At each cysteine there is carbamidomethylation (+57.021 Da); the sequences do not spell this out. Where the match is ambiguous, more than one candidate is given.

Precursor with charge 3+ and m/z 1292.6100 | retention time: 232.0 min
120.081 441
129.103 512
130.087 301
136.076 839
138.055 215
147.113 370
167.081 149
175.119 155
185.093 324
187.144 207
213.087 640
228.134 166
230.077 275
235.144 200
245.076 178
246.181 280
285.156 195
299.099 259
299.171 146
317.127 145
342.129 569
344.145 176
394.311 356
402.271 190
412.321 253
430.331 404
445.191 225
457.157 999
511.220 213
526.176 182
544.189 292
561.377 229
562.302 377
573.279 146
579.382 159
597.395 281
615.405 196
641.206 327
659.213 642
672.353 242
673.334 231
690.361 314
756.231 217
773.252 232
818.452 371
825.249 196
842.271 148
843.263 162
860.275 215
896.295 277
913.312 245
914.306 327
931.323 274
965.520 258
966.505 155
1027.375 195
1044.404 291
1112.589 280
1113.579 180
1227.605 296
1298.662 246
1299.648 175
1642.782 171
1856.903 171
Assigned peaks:
imm. F 120.081
y1-H2O 129.103
y1-NH3 130.087
imm. Y 136.076
y1 147.113
a2 185.093
b2 213.087
int. VQ 228.134
int. DN 230.077
int. DE 245.076
y2 246.181
int. VQG 285.156
int. QGL 299.171
int. CGV 317.127
b3 342.129
int. LDD 344.145
y4 402.271
int. TLDD 445.191
b4 457.157
b5-H2O 526.176
b5 544.189
y5 562.302
b6-H2O 641.206
b6 659.213
y6-NH3 673.334
y6 690.361
b7-NH3 756.231
b7 773.252
y7 818.452
b8-H2O 842.271
b8-NH3 843.263
b9-H2O 913.312
b9-NH3 914.306
b9 931.323
y8 965.520
b10-NH3 1027.375
b10 1044.404
y9 1112.589
y10 1227.605
y11 1298.662
Candidates, best first:
- PDEDSDNSAIYVQGLNDSVTLDDLADFFKQCGVVK via the M+1 peak 0.90
Chemical formula: C167H256N42O62S | Calculated mass: 3873.7891 Da | Explained intensity: 71% | Backbone bonds with an ion: 18 of 34 | From protein: RNA-binding protein EWS (EWSR1, Q01844) | Position in protein: 354-388

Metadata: Sample origin: Homo sapiens. Sample conditions: material: peripheral blood mononuclear cells; treatment: untreated control; extract: nuclear proteins; method: Q Exactive LC-MS/MS. Ions fragmented via HCD.